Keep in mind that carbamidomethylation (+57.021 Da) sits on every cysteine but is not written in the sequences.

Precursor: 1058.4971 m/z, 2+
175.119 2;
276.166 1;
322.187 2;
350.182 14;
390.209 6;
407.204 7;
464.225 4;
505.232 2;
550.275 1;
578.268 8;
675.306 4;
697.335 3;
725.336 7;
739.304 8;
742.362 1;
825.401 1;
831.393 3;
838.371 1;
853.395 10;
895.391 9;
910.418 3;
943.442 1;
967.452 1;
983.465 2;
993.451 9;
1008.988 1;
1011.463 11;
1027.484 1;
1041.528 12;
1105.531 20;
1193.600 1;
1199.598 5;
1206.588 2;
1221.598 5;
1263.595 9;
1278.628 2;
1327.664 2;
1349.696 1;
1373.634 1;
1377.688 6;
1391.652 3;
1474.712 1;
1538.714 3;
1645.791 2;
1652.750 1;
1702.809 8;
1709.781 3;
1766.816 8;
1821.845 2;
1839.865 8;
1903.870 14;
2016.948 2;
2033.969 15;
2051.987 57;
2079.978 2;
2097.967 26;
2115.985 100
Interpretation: [Formyl]-AIHGGNFQGTPIGVSM[Oxidation]DNTR (0.85) or other (0.15)
Mods: formylation on the N-terminus and oxidation on M16; Precursor mass error: -0.3 ppm; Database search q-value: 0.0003; Precursor neutral mass: 2114.980 Da; Order taken from the database: P11-I12, S15-M16
Fragment ions: 175.12 [y1], 276.17 [y2], 322.19 [a3], 350.18 [b3], 390.21 [y3], 407.20 [b4], 464.23 [b5], 505.23 [y4], 550.28 [a6], 578.27 [b6], 675.31 [y6-64], 725.34 [b7], 739.30 [y6], 825.40 [a8], 831.39 [y8-64], 838.37 [y7], 853.40 [b8], 895.39 [y8], 910.42 [b9], 943.44 [y18-18^2], 983.47 [a10], 993.45 [b10-18], 1008.99 [y19^2], 1011.46 [b10], 1041.53 [y10-64], 1105.53 [y10], 1193.60 [a12], 1199.60 [y12-64], 1206.59 [y11], 1221.60 [b12], 1263.60 [y12], 1278.63 [b13], 1327.66 [y13-64], 1349.70 [a14], 1373.63 [y13-18], 1377.69 [b14], 1391.65 [y13], 1538.71 [y14], 1645.79 [y16-64], 1702.81 [y17-64], 1709.78 [y16], 1766.82 [y17], 1839.87 [y18-64], 1903.87 [y18], 2016.95 [y19], 2115.99 [parent]

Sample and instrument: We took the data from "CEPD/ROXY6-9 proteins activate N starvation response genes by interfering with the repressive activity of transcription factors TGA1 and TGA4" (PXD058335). Species: Arabidopsis thaliana. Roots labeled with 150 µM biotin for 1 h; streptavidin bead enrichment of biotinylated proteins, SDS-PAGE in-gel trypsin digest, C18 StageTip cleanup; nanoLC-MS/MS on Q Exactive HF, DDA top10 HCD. Sample details: strain: Col-0; material: root; treatment: biotin 150 µM, 1 h; extract: streptavidin pull-down of biotinylated proteins. The proteins underwent trypsin digestion. Recorded on Q Exactive HF. Fragment peaks have been charge-reduced to 1+ wherever their charge could be determined.